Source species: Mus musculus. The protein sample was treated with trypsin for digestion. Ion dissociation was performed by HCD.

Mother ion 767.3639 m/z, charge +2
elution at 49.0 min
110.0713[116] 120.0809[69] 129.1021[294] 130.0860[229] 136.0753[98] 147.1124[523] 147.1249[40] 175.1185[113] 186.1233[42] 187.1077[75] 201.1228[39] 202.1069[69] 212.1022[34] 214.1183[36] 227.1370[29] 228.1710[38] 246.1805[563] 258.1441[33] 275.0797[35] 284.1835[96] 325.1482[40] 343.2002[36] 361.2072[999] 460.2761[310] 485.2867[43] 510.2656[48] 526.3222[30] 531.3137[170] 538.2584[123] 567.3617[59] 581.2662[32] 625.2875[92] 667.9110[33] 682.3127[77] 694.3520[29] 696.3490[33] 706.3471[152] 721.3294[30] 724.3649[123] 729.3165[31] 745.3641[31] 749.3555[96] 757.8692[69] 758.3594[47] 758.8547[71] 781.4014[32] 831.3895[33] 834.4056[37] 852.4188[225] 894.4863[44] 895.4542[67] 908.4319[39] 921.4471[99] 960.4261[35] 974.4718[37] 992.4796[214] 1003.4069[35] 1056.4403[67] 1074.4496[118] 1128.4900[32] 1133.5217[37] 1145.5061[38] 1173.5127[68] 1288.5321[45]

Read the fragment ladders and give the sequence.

The precursor at m/z 767.3639 with charge 2+ has a neutral mass of 1532.713 Da.

The y ions, taken from the C-terminus, build up from water plus a proton (19.018):
y1 147.1124: +128.0946 = K
y2 246.1805: +99.0681 = V
y3 361.2072: +115.0267 = D
y4 460.2761: +99.0689 = V
y5 531.3137: +71.0376 = A
y6 682.3127: +150.9990 = C(+47.98)
y? 1133.5217: +451.2090 = a gap of unknown composition
From the last y ion to the whole peptide (MH+): 400.20 = a gap of unknown composition

Reading from the N-terminal end, the b series starts at a proton (1.007):
b? 538.2584: +537.2511 = a gap of unknown composition
b? 625.2875: +87.0291 = S
b? 724.3649: +99.0774 = V
b? 852.4188: +128.0539 = Q
b? 1003.4069: +150.9881 = C(+47.98)
b? 1074.4496: +71.0427 = A
b? 1173.5127: +99.0631 = V
b? 1288.5321: +115.0194 = D
From the last b ion to the whole peptide (MH+, less water): 227.18 = a gap that may be K + V (this step gives no order)

The complement of y 1133.5217 lies 137.05 from b 538.2584: H

The steps fix [400.20]HSVQC(+47.98)AVDVK, where a mass stands for residues that they leave open.

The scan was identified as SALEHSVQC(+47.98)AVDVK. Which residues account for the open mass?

SALE accounts for the 400.20 gap (calc. 400.196).
Total: 1532.714 Da calculated, 1532.713 Da from the precursor.

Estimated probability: 0.90
Marked peaks: y3 at 361.2072 | y2 at 246.1805 | y1 at 147.1124 | y4 at 460.2761 | y1-H2O at 129.1021 | y1-NH3 at 130.0860 | b8 at 852.4188 | y5 at 531.3137 | b7-H2O at 706.3471 | b5 at 538.2584 | b7 at 724.3649 | b10 at 1074.4496 | imm H at 110.0713 | b6 at 625.2875 | y6 at 682.3127 | internal SV at 187.1077 | p-NH3(2+) at 758.8547 | b11 at 1173.5127 | b10-H2O at 1056.4403 | a5 at 510.2656 | p-H2O(2+) at 758.3594 | b12 at 1288.5321 | y2-H2O at 228.1710 | b8-H2O at 834.4056 | y10 at 1133.5217 | y3-H2O at 343.2002 | b9 at 1003.4069